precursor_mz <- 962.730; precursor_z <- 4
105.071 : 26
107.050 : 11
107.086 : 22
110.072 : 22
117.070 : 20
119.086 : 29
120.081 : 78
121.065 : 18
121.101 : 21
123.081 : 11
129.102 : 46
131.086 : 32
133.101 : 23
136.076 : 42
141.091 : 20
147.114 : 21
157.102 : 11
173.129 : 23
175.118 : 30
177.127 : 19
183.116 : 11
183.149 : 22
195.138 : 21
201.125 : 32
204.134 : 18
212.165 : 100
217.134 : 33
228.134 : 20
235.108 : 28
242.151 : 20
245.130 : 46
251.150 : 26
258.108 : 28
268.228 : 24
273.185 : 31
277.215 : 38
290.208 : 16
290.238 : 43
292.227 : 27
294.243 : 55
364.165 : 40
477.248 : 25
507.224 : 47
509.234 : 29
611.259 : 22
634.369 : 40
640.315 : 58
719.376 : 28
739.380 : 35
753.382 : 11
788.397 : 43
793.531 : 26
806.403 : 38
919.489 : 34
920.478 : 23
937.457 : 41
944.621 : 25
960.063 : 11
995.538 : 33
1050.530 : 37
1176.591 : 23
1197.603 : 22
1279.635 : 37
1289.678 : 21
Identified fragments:
y1 +K 147.114
y2 +G 204.134
y3 +C(cam) 364.165
y4 +L 477.248
y5 +Y 640.315
y6 +V 739.380
y11 1279.635
b2 +HL 251.150
b4 +EE 509.234
b6 +PL 719.376
b7 +S 806.403
b8 +L 919.489
b10 +QE 1176.591
b11 +L 1289.678
b13^2 +DT 753.382
y1-H2O 129.102
y9-NH3 1050.530
b7-H2O 788.397
int PFFD 507.224
imm H 110.072
imm F 120.081
imm Y 136.076
Suggested sequence: HLEEPLSLQELDTSSGVLLPFFDPDTNIVYLC(cam)GK isolated at M+1
Conf.: 80%
Alternatives: HLEEPLSLQELDTSSGVLLPFFDPDTN(deam)IVYLC(cam)GK - 10%; something unlisted - 10%
Source protein: Coronin-1A (CORO1A, P31146) | Protein positions: 254-287

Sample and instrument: The specimen is from Homo sapiens. Enzyme used for proteolysis: trypsin. Precursors were fragmented using HCD.